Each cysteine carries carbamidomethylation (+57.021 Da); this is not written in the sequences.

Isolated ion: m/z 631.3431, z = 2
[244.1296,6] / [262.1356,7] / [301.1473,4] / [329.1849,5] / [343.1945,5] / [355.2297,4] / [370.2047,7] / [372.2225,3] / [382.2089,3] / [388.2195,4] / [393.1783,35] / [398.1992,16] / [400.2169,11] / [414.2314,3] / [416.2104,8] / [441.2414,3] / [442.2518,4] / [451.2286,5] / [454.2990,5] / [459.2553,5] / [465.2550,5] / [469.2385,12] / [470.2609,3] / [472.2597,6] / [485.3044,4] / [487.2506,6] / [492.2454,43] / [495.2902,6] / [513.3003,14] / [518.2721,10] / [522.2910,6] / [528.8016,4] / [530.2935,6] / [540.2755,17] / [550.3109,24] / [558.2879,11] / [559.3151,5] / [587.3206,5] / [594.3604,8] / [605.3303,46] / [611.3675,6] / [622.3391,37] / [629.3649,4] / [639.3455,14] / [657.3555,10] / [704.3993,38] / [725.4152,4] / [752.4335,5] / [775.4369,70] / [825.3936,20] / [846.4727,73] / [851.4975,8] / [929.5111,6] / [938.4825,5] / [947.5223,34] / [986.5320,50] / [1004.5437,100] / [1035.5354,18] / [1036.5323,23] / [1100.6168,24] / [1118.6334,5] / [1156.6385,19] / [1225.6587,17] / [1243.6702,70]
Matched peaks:
262.1356	y2 +DK
393.1783	y3 +M
492.2454	y4 +V
605.3303	y5 +I
704.3993	y6 +V
775.4369	y7 +A
388.2195	y7++
846.4727	y8 +A
947.5223	y9 +T
1004.5437	y10 +G
559.3151	y11++ +L
416.2104	b5
487.2506	b6 +A
558.2879	b7 +A
657.3555	b8 +V
244.1296	y2-H2O
587.3206	y5-H2O
929.5111	y9-H2O
465.2550	y9-H2O++
986.5320	y10-H2O
550.3109	y11-H2O++
1156.6385	y12-H2O
398.1992	b5-H2O
469.2385	b6-H2O
540.2755	b7-H2O
639.3455	b8-H2O
752.4335	b9-H2O
851.4975	b10-H2O
459.2553	a6
530.2935	a7
622.3391	precursor-H2O++
301.1473	internal GTAA
343.1945	internal LGTA
355.2297	internal AAVI
Suggested sequence: SGLGTAAVIVMDK
Confidence: 99%
Modified residues: none; Precursor error: -2.5 ppm; Intensity explained: 71%; Cleavages seen: 10 of 12; Observed mass: 1260.672 Da

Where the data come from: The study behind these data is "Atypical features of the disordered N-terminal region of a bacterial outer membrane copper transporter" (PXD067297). This sample is of Caulobacter vibrioides NA1000 origin. Conditions of this sample: strain: NA1000; medium: PYE. Digestion was done with trypsin. Instrument of acquisition: timsTOF Pro.